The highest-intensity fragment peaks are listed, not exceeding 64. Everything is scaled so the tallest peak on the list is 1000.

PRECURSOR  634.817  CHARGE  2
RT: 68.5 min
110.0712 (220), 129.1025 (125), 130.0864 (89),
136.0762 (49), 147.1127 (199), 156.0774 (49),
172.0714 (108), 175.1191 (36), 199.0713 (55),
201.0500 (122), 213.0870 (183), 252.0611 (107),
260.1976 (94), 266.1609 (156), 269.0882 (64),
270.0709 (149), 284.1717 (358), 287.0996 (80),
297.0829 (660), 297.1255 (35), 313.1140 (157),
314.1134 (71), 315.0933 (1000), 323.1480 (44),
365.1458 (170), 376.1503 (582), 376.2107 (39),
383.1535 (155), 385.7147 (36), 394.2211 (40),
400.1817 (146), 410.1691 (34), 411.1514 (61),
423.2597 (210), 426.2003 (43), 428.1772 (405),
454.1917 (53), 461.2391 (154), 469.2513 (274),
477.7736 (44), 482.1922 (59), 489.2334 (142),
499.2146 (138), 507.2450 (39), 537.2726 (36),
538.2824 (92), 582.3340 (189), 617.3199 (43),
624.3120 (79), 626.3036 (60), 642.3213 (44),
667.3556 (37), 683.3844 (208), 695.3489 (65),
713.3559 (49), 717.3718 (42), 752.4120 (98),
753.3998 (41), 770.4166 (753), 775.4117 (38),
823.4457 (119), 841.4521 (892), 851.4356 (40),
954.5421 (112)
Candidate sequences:
1. (+27.99)-DGNLASTLGQHK: fairly confident, 85%
Modifications: formylation on the N-terminus; Molecular formula: C52H85N17O20; Monoisotopic mass: 1267.6157 Da; Matched intensity: 68%; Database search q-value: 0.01; Stretches of unproven order: D1-G2, G9-Q10
Assignments: 147.11 [y1 +K] | 284.17 [y2 +H] | 469.25 [y4 +GQ] | 582.33 [y5 +L] | 683.38 [y6 +T] | 770.42 [y7 +S] | 385.71 [y7 2+] | 841.45 [y8 +A] | 954.54 [y9 +L] | 477.77 [y9 2+] | 201.05 [b2 +(+27.99)-DG] | 315.09 [b3 +N] | 428.18 [b4 +L] | 499.21 [b5 +A] | 129.10 [y1-H2O] | 130.09 [y1-NH3] | 266.16 [y2-H2O] | 394.22 [y3-H2O] | 752.41 [y7-H2O] | 823.45 [y8-H2O] | 297.08 [b3-H2O] | 410.17 [b4-H2O] | 411.15 [b4-NH3] | 482.19 [b5-NH3] | 287.10 [a3] | 400.18 [a4] | 626.30 [precursor-NH3 2+] | 172.07 [internal-GN] | 323.15 [internal-GQH] | 110.07 [imm. H]

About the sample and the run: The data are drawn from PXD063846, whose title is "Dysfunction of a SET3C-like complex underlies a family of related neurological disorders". The origin of the sample is Mus musculus. The sample: strain: Flp-In T-REx 293; material: cells; genotype: TBLR1 knockout; treatment: bait: wild-type TBLR1-mCherry. Protein digestion was performed with trypsin. Precursors were fragmented using HCD.